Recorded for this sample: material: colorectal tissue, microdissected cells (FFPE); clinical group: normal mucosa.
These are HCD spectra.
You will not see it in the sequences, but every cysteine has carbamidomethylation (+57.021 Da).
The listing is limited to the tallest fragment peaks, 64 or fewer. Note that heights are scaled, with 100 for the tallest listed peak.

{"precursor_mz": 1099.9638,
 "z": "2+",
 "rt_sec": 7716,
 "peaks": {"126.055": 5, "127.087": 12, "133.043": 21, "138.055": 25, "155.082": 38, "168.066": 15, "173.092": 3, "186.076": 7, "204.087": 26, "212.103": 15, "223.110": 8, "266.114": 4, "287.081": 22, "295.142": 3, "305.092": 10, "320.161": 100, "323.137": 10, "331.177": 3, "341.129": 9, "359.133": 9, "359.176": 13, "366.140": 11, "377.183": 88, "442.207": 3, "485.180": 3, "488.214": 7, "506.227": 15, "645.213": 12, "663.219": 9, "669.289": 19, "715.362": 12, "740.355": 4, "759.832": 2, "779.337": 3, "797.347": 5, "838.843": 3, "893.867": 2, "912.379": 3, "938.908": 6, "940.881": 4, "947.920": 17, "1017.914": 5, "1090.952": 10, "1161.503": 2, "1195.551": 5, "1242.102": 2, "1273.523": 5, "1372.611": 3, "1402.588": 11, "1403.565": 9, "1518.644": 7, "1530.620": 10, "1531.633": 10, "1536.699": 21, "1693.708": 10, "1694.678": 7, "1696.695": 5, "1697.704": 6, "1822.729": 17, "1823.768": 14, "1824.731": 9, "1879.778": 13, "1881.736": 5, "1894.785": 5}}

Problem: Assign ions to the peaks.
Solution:
223.110: y2 +GF
320.161: y3 +P
377.183: y4 +G
506.227: y5 +E
669.289: y6 +Y
797.347: y7 +Q
1195.551: y10 +RLE
1536.699: y13 +PED
1696.695: y14 +C
947.920: y16++ +PT
305.092: b3 +GSC
663.219: b6 +PTC
1273.523: b11
1402.588: b12 +E
1530.620: b13 +Q
1693.708: b14 +Y
1822.729: b15 +E
1879.778: b16 +G
488.214: y5-H2O
779.337: y7-H2O
759.832: y13-H2O++
938.908: y16-H2O++
287.081: b3-H2O
485.180: b5-H2O
645.213: b6-H2O
838.843: b14-NH3++
1090.952: prec-H2O++
127.087: int(GP-CO)
155.082: int(GP)
212.103: int(GPG)
740.355: int(PEDRLE)
133.043: imm(C(cam))
1531.633: b13 isotope
1697.704: y14 isotope

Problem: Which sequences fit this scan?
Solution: GSCPTCPEDRLEQYEGPGF - 0.99

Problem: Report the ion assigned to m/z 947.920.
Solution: The signal at m/z 947.920 corresponds to y16++, namely the last 16 residues (PTCPEDRLEQYEGPGF), charge 2+.